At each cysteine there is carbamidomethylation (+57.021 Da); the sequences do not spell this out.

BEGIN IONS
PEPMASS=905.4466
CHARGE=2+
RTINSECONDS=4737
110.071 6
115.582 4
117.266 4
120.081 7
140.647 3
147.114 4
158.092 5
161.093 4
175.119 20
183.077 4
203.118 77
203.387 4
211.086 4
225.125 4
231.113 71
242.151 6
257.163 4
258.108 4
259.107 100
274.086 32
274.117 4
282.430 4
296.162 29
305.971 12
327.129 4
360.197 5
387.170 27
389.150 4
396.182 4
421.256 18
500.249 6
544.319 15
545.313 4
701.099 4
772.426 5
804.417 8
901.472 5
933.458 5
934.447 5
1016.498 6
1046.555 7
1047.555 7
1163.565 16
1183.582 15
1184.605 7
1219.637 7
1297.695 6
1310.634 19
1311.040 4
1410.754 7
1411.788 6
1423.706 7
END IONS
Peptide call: (+42.01)-ACLIFFDEIDAIGGAR 0.85
Theoretical neutral mass: 1808.8767 Da | Mass error: +1.1 ppm | Explained intensity: 28% | Bond coverage: 10 of 15 | Order not fixed by the main ion series: A1-C2, I9-D10, A11-I12, G13-A15
Assignments: immonium F at 120.081 | y1-NH3 at 158.092 | y1 at 175.119 | int(AIG) at 242.151 | b2 at 274.086 | y4 at 360.197 | b3 at 387.170 | b4 at 500.249 | y6 at 544.319 | y8 at 772.426 | y9 at 901.472 | y10 at 1016.498 | y11 at 1163.565 | y12 at 1310.634 | y13 at 1423.706

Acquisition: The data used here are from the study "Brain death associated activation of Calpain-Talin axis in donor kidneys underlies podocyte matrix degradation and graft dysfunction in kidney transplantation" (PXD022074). Sample origin: Homo sapiens. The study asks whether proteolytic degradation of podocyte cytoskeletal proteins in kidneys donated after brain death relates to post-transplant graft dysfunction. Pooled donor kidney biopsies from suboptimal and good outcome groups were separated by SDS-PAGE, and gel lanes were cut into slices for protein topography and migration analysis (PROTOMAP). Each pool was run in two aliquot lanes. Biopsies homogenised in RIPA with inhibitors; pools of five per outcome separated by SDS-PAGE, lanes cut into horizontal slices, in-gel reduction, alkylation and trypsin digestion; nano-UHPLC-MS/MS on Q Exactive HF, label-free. Sample details: run type: fraction series; material: kidney cortex biopsy, pooled; fraction: gel slice 14. Proteins were subjected to digestion with trypsin. Recorded on Q Exactive HF.